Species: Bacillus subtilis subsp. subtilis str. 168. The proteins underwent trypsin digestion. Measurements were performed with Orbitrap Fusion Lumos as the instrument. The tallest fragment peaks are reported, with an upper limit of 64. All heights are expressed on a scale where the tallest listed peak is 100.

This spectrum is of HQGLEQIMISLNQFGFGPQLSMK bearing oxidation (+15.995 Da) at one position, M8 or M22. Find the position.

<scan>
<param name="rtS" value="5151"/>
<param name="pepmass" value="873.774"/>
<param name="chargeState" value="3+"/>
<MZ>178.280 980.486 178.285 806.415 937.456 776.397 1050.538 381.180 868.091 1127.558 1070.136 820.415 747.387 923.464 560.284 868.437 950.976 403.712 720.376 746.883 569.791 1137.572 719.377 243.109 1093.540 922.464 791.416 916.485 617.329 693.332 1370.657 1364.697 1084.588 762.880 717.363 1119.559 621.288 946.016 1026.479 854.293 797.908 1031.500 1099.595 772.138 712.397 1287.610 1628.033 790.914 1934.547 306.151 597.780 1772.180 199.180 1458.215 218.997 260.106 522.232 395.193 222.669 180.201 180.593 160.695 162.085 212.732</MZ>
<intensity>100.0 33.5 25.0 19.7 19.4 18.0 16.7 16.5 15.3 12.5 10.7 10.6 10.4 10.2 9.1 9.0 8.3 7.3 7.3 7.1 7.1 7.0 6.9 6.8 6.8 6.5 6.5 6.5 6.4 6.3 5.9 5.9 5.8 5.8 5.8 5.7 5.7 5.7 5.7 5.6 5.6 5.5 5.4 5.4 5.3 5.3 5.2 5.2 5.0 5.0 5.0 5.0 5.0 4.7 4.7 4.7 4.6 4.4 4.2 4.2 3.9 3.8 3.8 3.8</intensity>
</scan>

Localized to M22: HQGLEQIMISLNQFGFGPQLSM[Oxidation]K. The ions y7 at 776.397, b8 at 937.456 and y9 at 980.486 fit M22 and not M8.

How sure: very strong, 99%
Ions assigned: 381.180 -> y3 +SM[Oxidation]K | 719.377 -> y6 +PQL | 776.397 -> y7 +G | 923.464 -> y8 +F | 980.486 -> y9 +G | 1127.558 -> y10 +F | 693.332 -> b6 | 806.415 -> b7 +I | 403.712 -> b7^2 | 937.456 -> b8 +M | 1050.538 -> b9 +I | 1137.572 -> b10 +S | 1364.697 -> b12 +LN | 746.883 -> b13^2 +Q | 820.415 -> b14^2 +F | 922.464 -> b16^2 +GF | 950.976 -> b17^2 +G | 712.397 -> y7-64 | 916.485 -> y9-64 | 1119.559 -> b10-18 | 560.284 -> b10-18^2 | 868.091 -> p-17^3 | 243.109 -> internal NQ | 747.387 -> b13^2 isotope